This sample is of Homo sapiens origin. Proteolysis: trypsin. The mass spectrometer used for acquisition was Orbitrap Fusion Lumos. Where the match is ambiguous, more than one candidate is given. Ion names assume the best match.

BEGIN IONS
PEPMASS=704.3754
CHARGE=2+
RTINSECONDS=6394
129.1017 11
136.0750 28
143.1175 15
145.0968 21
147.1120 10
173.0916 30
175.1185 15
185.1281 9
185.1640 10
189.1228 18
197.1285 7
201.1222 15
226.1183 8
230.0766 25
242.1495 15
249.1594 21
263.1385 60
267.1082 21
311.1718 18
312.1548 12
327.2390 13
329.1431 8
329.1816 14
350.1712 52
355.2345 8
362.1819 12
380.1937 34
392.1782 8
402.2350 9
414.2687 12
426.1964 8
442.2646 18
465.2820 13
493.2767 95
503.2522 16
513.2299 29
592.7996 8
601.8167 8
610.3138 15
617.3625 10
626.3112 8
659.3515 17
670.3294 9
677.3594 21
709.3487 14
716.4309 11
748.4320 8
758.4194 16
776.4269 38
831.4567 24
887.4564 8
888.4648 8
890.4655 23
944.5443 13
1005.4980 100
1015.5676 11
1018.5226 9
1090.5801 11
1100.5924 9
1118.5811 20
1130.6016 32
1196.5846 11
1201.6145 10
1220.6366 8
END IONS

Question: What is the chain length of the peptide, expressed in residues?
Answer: Peptide length = 13 residues.

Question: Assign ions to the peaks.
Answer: y2 at 189.1228 | b2 at 267.1082 | int. VND at 329.1431 | b3-H2O at 362.1819 | b3 at 380.1937 | a4 at 465.2820 | b4 at 493.2767 | b9 2+ at 503.2522 | int. PSVND at 513.2299 | b11 2+ at 610.3138 | int. PSVNDI at 626.3112 | b6-H2O at 659.3515 | b6 at 677.3594 | a7 at 748.4320 | b7-H2O at 758.4194 | b7 at 776.4269 | b8 at 890.4655 | b9 at 1005.4980 | a10 at 1090.5801 | b10 at 1118.5811 | b11-H2O at 1201.6145

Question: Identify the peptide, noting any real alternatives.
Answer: {"HELLPSVNDITAV": 0.99}

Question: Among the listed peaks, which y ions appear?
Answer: y2.

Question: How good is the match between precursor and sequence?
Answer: Using the theoretical m/z of 704.3775, one obtains an error of -3.1 ppm.